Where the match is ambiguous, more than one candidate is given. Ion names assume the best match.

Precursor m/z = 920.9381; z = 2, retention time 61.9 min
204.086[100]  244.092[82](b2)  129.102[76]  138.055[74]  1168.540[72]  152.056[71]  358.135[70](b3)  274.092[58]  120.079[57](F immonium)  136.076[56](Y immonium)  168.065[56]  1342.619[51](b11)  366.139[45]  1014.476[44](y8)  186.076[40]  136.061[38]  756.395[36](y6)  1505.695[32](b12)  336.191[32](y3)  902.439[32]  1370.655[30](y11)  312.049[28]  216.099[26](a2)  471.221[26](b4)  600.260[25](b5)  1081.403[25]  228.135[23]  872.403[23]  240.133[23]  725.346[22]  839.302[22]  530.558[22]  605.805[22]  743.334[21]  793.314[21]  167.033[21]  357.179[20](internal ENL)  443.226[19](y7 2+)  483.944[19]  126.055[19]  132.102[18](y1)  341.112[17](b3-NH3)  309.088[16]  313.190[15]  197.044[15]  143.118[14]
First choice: NENLENLEEKEYFGI
Confidence: 0.99
Runners-up: none close
Mods: none; Calculated mass: 1839.8527 Da; Intensity explained: 38%; Neutral mass: 1839.862 Da; Order taken from the database: N1-E2, N6-L7, K10-E11, F13-G14

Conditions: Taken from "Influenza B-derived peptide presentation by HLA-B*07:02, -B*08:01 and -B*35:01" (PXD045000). Sampled organism(s): Homo sapiens. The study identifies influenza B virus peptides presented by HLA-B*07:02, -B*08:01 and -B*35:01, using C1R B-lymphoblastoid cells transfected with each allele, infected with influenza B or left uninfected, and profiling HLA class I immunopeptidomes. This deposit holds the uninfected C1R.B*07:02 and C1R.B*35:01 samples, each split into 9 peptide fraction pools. Cryomilled cell lysis, HLA-I immunoaffinity purification with W6/32, acid elution, RP-HPLC fractionation pooled into 9 pools, iRT peptides spiked; DDA LC-MS/MS on Q Exactive Plus. Experimental condition: strain: C1R.B*35:01; material: B-lymphoblastoid cells; genotype: transfected with HLA-B*35:01; treatment: uninfected; extract: HLA class I peptides immunopurified with W6/32 antibody; fraction: pool 8. Keep in mind that nobody digested this sample with a protease before measuring it.